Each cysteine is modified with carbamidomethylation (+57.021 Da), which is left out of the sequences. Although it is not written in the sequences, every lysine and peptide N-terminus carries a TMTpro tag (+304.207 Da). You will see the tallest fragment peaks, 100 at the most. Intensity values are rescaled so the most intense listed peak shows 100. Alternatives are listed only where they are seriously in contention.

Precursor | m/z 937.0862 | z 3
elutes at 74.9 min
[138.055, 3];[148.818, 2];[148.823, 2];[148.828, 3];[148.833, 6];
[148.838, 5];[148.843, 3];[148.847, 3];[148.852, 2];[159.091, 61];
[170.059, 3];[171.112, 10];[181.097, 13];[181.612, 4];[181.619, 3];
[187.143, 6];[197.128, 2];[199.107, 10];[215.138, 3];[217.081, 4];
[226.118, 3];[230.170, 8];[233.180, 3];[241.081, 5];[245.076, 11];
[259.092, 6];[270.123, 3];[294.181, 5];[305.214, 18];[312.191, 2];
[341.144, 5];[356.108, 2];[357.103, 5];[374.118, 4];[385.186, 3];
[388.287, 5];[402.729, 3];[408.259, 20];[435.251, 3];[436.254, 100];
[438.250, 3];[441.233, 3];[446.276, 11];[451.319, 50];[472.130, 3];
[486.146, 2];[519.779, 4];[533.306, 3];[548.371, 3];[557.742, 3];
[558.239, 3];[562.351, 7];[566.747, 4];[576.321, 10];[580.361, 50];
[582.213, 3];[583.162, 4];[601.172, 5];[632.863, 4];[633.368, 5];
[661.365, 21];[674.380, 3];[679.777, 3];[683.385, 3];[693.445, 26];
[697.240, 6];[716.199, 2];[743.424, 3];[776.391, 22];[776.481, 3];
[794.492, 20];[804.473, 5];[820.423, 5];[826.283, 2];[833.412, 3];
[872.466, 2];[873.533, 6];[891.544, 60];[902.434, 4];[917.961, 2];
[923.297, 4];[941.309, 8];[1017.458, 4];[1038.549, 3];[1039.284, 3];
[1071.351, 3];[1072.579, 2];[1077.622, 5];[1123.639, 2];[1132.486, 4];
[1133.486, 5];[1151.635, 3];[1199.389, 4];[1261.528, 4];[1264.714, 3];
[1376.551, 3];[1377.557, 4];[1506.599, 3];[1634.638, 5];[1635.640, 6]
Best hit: MPQDGS[Phospho]DDEDEEWPTLEK (99%)
Mods: phosphorylation on S6
Formula: C104[13C]14H180N23[15N]4O47PS
Precursor error: +1.2 ppm
Protein's organism: Homo sapiens
Neutral mass: 2808.237 Da
Assigned peaks: 159.09 = immonium W, 171.11 = int. PT-CO, 181.10 = int. PT-H2O, 187.14 = int. TL-CO, 197.13 = int. TL-H2O, 199.11 = int. PT, 215.14 = int. TL, 217.08 = int. DE-CO, 226.12 = int. PQ, 241.08 = int. EE-H2O, 245.08 = int. DE, 259.09 = int. EE, 294.18 = int. PTL-H2O, 305.21 = whole tag, 312.19 = int. PTL, 341.14 = int. PQD, 356.11 = int. EDE-H2O, 374.12 = int. EDE, 385.19 = int. WPT, 408.26 = a1, 436.25 = b1, 441.23 = int. PTLE, 446.28 = y5++, 451.32 = y1, 533.31 = b2, 562.35 = y2-H2O, 580.36 = y2, 633.37 = a3, 661.37 = b3, 693.45 = y3, 776.39 = b4, 776.48 = y4-H2O, 794.49 = y4, 833.41 = b5, 873.53 = y5-H2O, 891.54 = y5, 902.43 = b6-H3PO4, 1017.46 = b7-H3PO4, 1077.62 = y6, 1132.49 = b8-H3PO4, 1133.49 = b8-H3PO4 13C, 1261.53 = b9-H3PO4, 1376.55 = b10-H3PO4, 1377.56 = b10-H3PO4 13C, 1634.64 = b12-H3PO4, 1635.64 = b12-H3PO4 13C

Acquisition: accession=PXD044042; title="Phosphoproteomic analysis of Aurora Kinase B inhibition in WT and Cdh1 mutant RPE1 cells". The sample comes from Homo sapiens. Experimental condition: strain: RPE1; material: cells; tmt mix: wild type and Cdh1 mutant, barasertib and untreated. The protease used was trypsin. Peptides were fragmented with HCD and the spectra were recorded on Orbitrap Eclipse.